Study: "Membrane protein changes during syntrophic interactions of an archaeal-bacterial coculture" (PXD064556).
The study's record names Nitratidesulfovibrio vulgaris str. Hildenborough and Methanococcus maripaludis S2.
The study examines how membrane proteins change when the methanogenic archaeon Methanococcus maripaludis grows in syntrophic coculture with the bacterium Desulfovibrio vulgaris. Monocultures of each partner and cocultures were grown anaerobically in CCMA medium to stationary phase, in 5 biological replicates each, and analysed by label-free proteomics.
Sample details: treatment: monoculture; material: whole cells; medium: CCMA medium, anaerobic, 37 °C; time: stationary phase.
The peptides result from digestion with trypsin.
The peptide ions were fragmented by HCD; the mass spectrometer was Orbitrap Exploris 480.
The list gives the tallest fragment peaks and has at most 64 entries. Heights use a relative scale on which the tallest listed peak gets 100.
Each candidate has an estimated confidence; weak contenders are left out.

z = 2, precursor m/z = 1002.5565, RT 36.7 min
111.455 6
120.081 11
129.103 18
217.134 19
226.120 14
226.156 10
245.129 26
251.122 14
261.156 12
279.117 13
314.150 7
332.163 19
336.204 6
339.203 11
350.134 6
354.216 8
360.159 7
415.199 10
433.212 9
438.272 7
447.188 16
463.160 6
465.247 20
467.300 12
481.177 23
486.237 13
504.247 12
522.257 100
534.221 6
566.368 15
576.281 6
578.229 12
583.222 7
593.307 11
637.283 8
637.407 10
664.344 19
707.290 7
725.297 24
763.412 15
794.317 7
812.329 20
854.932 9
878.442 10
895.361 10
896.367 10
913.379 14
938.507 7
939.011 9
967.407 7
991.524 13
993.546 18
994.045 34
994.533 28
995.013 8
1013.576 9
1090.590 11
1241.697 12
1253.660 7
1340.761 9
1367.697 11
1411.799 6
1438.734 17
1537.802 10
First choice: KPQIVANYVLDVAQGFNK 50%; or KPQLVANYVLDVAQGFNK 50%
Neutral mass: 2003.098 Da
Ion assignments for the first candidate:
- 261.156: y2+
- 465.247: y4+
- 593.307: y5+
- 664.344: y6+
- 763.412: y7+
- 878.442: y8+
- 991.524: y9+
- 1090.590: y10+
- 1253.660: y11+
- 1367.697: y12+
- 1438.734: y13+
- 1537.802: y14+
- 938.507: y17++
- 226.156: b2+
- 354.216: b3+
- 467.300: b4+
- 566.368: b5+
- 637.407: b6+
- 1013.576: b9+
- 1241.697: b11+
- 1340.761: b12+
- 1411.799: b13+
- 129.103: y1-H2O+
- 576.281: y5-NH3+
- 336.204: b3-H2O+
- 993.546: parent-H2O++
- 994.045: parent-NH3++
- 339.203: int(PQI)
- 438.272: int(PQIV)
- 120.081: F immonium
- 939.011: y17++ isotope